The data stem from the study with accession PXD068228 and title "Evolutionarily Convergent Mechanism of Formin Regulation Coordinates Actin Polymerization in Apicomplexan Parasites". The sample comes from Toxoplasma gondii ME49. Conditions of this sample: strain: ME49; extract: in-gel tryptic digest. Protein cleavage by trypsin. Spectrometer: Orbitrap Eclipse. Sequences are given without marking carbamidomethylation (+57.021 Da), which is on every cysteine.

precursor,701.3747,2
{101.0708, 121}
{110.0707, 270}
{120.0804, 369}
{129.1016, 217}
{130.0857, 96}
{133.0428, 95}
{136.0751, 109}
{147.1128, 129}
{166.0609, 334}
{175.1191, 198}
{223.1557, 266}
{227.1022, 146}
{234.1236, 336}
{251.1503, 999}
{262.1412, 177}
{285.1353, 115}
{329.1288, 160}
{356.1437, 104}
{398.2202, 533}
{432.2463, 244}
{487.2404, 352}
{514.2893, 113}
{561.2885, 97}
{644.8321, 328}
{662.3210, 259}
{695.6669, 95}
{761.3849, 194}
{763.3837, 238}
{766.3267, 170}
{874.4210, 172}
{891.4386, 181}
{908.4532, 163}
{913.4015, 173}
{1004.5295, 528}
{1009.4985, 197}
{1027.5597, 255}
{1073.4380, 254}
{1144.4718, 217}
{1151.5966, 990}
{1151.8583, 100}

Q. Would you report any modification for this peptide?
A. Nope.

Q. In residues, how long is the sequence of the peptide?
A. 12 residues.

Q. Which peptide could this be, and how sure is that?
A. LHFLQTTEGIDK
P(correct): 99%

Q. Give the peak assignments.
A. imm Q at 101.0708 | imm H at 110.0707 | imm F at 120.0804 | y1-H2O+ at 129.1016 | y1-NH3+ at 130.0857 | y1+ at 147.1128 | a2+ at 223.1557 | b2+ at 251.1503 | y2+ at 262.1412 | HF internal at 285.1353 | b3+ at 398.2202 | y4+ at 432.2463 | y5+ at 561.2885 | y11++ at 644.8321 | y7+ at 763.3837 | y8-NH3+ at 874.4210 | y8+ at 891.4386 | y9+ at 1004.5295 | y10+ at 1151.5966